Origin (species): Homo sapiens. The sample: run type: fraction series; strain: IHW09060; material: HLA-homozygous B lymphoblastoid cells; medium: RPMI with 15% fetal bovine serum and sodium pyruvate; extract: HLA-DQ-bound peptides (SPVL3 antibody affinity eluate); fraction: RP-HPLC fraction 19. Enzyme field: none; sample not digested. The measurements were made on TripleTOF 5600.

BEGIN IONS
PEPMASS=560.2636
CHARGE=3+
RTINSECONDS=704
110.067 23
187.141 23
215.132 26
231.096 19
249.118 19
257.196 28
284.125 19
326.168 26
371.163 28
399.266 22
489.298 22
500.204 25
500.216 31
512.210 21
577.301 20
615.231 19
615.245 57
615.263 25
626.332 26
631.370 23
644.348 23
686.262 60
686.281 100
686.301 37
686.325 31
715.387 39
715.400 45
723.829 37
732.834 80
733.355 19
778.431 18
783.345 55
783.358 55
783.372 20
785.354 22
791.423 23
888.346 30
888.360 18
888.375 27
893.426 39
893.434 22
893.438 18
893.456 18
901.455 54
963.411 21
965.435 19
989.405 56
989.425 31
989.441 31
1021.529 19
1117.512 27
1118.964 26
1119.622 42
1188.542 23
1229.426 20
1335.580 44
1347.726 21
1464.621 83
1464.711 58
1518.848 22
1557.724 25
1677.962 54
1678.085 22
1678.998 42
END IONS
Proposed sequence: LTEFAKTCVADESHAG
How sure: very strong
Alternatives: n/a
Modifications: none; Formula: C71H111N19O26S; Precursor mass error: +1.3 ppm; Measured neutral mass: 1677.769 Da; Order not fixed by the main ion series: H14-G16
Peak assignments: 284.125 [y3 +HAG], 371.163 [y4 +S], 500.204 [y5 +E], 615.231 [y6 +D], 686.281 [y7 +A], 785.354 [y8 +V], 888.346 [y9 +C], 989.405 [y10 +T], 1117.512 [y11 +K], 1188.542 [y12 +A], 1335.580 [y13 +F], 1464.621 [y14 +E], 732.834 [y14^2], 783.345 [y15^2 +T], 215.132 [b2 +LT], 791.423 [b7], 723.829 [y14-H2O^2], 326.168 [b3-H2O], 187.141 [a2]